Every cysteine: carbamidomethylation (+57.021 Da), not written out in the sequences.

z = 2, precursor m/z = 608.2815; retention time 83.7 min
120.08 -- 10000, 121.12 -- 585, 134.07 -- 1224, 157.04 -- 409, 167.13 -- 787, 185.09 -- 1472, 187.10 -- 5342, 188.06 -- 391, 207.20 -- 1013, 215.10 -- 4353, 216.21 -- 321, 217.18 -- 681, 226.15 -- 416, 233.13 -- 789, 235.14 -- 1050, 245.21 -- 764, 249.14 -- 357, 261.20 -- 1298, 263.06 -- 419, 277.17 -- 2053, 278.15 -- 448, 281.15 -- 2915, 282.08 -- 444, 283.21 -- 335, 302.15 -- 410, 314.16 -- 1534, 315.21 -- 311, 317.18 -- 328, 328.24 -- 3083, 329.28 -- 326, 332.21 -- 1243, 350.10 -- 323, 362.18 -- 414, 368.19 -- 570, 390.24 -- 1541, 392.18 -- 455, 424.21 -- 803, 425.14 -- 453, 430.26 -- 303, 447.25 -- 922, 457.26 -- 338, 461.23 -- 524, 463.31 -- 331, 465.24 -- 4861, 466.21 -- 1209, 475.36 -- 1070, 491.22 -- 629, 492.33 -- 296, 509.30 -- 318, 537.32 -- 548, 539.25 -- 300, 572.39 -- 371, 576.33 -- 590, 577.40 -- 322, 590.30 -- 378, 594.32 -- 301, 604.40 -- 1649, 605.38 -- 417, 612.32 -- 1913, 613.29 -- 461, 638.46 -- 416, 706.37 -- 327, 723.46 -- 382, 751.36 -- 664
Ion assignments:
134.07 y1
281.15 y2
368.19 y3
465.24 y4
612.32 y5
215.10 b2
328.24 b3
475.36 b4
604.40 b5
751.36 b6
594.32 y5-H2O
457.26 b4-H2O
187.10 a2
576.33 a5
447.25 a4 or y4-H2O
120.08 F immonium
466.21 y4 iso1
605.38 b5 iso1
613.29 y5 iso1
Best match: DVIFEFPSFD
P(correct): 99%
Modifications: none
Formula: C59H78N10O18
Share of listed intensity explained: 60%
Bonds covered: 8 of 9
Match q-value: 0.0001
Species: Exaiptasia diaphana
Observed mass: 1214.548 Da
Residues the ladder does not order: D1-V2

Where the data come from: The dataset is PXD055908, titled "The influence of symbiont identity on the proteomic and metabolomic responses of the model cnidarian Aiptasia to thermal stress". The sample originates from Exaiptasia diaphana. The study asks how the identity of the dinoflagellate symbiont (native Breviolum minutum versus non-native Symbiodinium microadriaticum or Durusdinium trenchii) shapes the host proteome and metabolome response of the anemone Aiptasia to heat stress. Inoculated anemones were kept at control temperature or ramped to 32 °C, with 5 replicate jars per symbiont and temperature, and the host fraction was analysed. The sample: material: host tissue fraction (symbionts removed). Proteins were subjected to digestion with trypsin. The peptide ions were fragmented by HCD; the mass spectrometer was Orbitrap Fusion Lumos. MS2 resolution: low (0.5 m/z tolerance).